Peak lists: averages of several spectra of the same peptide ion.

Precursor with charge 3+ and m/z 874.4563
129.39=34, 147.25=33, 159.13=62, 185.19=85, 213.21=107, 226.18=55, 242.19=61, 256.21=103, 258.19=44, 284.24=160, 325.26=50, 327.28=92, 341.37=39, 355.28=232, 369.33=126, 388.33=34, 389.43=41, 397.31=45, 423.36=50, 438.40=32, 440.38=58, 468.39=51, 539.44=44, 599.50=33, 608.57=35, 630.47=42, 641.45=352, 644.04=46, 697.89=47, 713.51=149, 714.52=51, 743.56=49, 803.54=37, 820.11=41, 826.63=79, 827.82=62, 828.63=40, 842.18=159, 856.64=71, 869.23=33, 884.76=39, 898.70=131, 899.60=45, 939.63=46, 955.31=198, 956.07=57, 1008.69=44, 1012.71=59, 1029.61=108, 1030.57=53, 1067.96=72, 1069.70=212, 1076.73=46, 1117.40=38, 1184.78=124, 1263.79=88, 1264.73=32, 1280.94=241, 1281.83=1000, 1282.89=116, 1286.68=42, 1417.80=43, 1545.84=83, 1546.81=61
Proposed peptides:
* RLAEEFGPEWAMQHIIPQVLEK | confident
Chemical formula: C120H185N31O33S
Monoisotopic mass: 2620.3472 Da
Intensity explained: 28%
Backbone bonds with an ion: 12 of 21
Order not shown by the fragments: R1-A3, E4-G7, P8-E9, P17-V19, L20-E21
Matched peaks: y1 = 147.25, immonium W = 159.13, a2 = 242.19, y2-H2O = 258.19, b3 = 341.37, y3 = 389.43, b10 2+ = 608.57, b11 2+ = 644.04, y6 = 713.51, y6 13C = 714.52, b7 = 803.54, y7 = 826.63, b14 2+ = 842.18, b15 2+ = 898.70, y8 = 939.63, b16 2+ = 955.31, b9 = 1029.61, b9 13C = 1030.57, b19 2+ = 1117.40, b11 = 1286.68, b12 = 1417.80, b13 = 1545.84, b13 13C = 1546.81

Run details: Source species: Zea mays. Fragmentation was done with HCD. Fragment tolerance: 0.5 m/z.